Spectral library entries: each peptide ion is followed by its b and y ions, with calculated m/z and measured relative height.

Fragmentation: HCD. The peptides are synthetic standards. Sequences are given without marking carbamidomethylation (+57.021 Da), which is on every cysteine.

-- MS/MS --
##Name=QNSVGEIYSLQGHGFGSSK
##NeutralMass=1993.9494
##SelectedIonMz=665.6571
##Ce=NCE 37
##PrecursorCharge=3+
Product m/z	Int.	ion
147.113	240	y1
234.145	350	y2
243.109	210	b2
321.177	40	y3
330.141	120	b3
360.177	60	y7²⁺
378.198	270	y4
452.717	60	y9²⁺
509.259	50	y10²⁺
525.267	220	y5
552.775	160	y11²⁺
582.288	869	y6
634.307	370	y12²⁺
690.849	50	y13²⁺
719.347	470	y7
728.357	40	b7
776.369	999	y8
783.881	60	y15²⁺
904.427	350	y9
1017.511	390	y10
1104.543	599	y11
1267.607	519	y12
1380.691	110	y13

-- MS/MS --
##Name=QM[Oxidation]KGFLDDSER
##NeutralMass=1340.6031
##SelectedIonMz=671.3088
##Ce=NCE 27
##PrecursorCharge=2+
Product m/z	Int.	ion
175.119	182	y1
276.101	182	b2
391.194	454	y3
506.221	454	y4
533.762	454	y9²⁺
607.280	182	y10²⁺
621.247	363	y5
734.332	454	y6
881.400	272	y7
938.421	999	y8
1066.516	545	y9

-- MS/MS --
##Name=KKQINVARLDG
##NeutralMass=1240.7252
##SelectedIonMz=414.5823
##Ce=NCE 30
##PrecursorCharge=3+
Product m/z	Int.	ion
129.102	150	b2²⁺
191.066	40	y2
257.197	20	b2
304.150	20	y3
306.695	30	b5²⁺
315.682	30	y6²⁺
356.229	10	b6²⁺
385.256	40	b3
460.251	150	y4
469.798	20	b8²⁺
498.340	70	b4
531.289	999	y5
557.322	80	y10²⁺
612.383	70	b5
630.357	480	y6
744.400	130	y7
857.484	20	y8
985.543	10	y9

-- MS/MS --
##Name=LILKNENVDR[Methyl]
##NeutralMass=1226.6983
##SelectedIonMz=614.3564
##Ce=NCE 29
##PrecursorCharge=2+
Product m/z	Int.	ion
189.135	210	y1
227.175	490	b2
304.162	30	y2
340.259	90	b3
403.230	20	y3
444.730	450	y7²⁺
468.354	20	b4
501.272	999	y8²⁺
517.273	100	y4
557.814	230	y9²⁺
582.397	40	b5
646.315	160	y5
711.440	30	b6
760.358	879	y6
888.453	440	y7
924.551	10	b8
1001.537	539	y8
1039.578	60	b9

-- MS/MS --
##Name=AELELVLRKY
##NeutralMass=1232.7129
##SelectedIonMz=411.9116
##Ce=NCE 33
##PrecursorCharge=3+
Product m/z	Int.	ion
182.081	90	y1
201.087	480	b2
290.184	30	y4²⁺
310.176	90	y2
314.171	30	b3
339.719	110	y5²⁺
396.261	250	y6²⁺
443.214	10	b4
460.782	180	y7²⁺
466.277	230	y3
517.324	210	y8²⁺
579.361	849	y4
581.845	40	y9²⁺
678.430	909	y5
791.514	999	y6
920.556	470	y7

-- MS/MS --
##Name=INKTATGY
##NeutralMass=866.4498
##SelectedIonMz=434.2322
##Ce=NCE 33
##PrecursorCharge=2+
Product m/z	Int.	ion
182.081	999	y1
228.134	130	b2
239.103	549	y2
340.150	190	y3
356.229	30	b3
411.187	30	y4
457.277	60	b4
512.235	110	y5
528.314	50	b5
629.362	50	b6
640.330	559	y6
686.383	50	b7
754.373	969	y7

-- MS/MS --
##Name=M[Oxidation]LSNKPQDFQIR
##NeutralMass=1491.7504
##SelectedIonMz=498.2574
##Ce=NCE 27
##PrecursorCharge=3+
Product m/z	Int.	ion
175.119	210	y1
261.127	280	b2
282.169	60	y4²⁺
288.203	220	y2
295.652	40	b5²⁺
344.178	30	b6²⁺
348.159	50	b3
408.208	30	b7²⁺
416.262	480	y3
452.238	529	y7²⁺
563.330	639	y4
573.307	130	y9²⁺
590.297	190	b5
616.823	160	y10²⁺
673.365	40	y11²⁺
678.357	999	y5
806.416	180	y6
903.468	849	y7

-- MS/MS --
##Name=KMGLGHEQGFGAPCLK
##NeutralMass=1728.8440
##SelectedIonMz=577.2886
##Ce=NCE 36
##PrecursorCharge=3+
Product m/z	Int.	ion
147.113	240	y1
260.197	240	y2
312.668	90	b6²⁺
420.228	140	y3
441.219	30	b8²⁺
469.729	30	b9²⁺
487.270	30	b5
517.280	999	y4
543.263	40	b10²⁺
571.774	120	b11²⁺
588.317	50	y5
607.293	160	b12²⁺
622.298	180	y11²⁺
624.329	150	b6
645.339	290	y6
650.809	70	y12²⁺
735.862	120	y14²⁺
792.407	110	y7
801.382	100	y15²⁺
849.429	340	y8
881.430	30	b8
977.487	90	y9
1106.530	110	y10
1213.578	30	b12

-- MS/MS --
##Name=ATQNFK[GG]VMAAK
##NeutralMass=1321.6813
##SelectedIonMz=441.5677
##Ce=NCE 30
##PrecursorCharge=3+
Product m/z	Int.	ion
145.097	420	y3²⁺
147.113	430	y1
173.092	270	b2
210.617	20	y4²⁺
218.150	460	y2
260.152	20	y5²⁺
289.187	500	y3
301.151	30	b3
381.221	60	y6²⁺
415.194	80	b4
420.228	909	y4
454.755	200	y7²⁺
511.776	60	y8²⁺
519.296	999	y5
562.262	160	b5
575.805	30	y9²⁺
626.329	60	y10²⁺
761.434	220	y6
804.400	30	b6
908.502	160	y7
1022.545	210	y8

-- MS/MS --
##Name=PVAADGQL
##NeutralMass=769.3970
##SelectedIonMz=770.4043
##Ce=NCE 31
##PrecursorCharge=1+
Product m/z	Int.	ion
197.128	699	b2
260.160	130	y2
268.166	999	b3
339.203	559	b4
454.230	799	b5
511.251	210	b6
574.283	180	y6
639.310	290	b7